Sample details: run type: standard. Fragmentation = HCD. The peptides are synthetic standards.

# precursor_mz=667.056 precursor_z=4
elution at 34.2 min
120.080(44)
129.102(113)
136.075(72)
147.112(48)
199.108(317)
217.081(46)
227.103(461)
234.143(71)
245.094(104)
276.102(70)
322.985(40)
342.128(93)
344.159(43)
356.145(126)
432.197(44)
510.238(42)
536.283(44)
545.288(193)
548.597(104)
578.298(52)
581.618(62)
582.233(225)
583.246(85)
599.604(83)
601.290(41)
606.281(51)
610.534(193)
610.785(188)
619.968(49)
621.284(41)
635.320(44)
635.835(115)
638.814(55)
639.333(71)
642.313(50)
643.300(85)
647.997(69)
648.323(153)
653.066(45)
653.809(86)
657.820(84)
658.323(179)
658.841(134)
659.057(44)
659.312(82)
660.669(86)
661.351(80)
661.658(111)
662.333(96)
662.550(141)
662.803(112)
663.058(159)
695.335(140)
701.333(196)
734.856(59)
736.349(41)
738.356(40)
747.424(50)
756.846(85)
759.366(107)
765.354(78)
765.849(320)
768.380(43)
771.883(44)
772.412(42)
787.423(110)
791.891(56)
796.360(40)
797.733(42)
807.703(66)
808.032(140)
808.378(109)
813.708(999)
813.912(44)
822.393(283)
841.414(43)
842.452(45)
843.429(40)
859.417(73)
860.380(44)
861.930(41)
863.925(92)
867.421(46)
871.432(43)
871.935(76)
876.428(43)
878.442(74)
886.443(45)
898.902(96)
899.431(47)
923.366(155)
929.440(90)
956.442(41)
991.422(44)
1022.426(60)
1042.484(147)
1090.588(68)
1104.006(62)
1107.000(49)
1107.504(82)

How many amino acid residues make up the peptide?
Its length is 23 residues.

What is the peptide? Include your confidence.
PEPEEPEDVLESAKHEEVEEESK, 99%

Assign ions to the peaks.
y(1) 147.112
y(2) 234.143
y(5) 621.284
y(11)(2+) 657.820
y(12)(2+) 701.333
y(13)(2+) 765.849
y(14)(2+) 822.393
y(14)(3+) 548.597
y(15)(2+) 871.935
y(15)(3+) 581.618
y(16)(2+) 929.440
y(16)(3+) 619.968
y(18)(2+) 1042.484
y(18)(3+) 695.335
y(19)(2+) 1107.000
y(19)(3+) 738.356
y(21)(3+) 813.708
y(21)(4+) 610.534
b(2) 227.103
b(5) 582.233
b(8) 923.366
b(9) 1022.426
b(16)(3+) 606.281
y(1)-18 129.102
y(13)-18(2+) 756.846
a(2) 199.108
precursor-18(4+) 662.550
precursor-17(4+) 662.803
internal ES 217.081
internal PED 342.128
internal EPE 356.145
y(21)(4+) M+1 610.785
precursor-17(4+) M+1 663.058
y(19)(2+) M+1 1107.504